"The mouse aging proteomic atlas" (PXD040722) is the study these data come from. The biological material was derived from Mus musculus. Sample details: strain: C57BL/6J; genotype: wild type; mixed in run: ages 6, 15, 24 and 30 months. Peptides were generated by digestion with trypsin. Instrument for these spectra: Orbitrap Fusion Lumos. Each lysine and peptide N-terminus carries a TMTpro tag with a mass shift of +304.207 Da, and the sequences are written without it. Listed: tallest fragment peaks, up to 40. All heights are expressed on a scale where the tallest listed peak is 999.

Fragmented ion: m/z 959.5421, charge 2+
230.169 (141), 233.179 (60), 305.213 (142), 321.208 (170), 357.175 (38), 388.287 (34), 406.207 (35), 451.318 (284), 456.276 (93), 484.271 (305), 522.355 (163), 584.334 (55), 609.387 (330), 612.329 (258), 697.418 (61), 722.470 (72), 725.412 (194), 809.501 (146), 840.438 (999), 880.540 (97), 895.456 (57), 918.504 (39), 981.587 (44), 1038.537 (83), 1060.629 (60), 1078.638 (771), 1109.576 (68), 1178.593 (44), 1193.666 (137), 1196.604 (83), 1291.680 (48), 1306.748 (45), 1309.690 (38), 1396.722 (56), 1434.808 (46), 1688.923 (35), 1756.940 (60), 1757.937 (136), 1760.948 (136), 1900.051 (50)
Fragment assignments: none made
Leading candidate: no reliable match
Precursor neutral mass: 1917.070 Da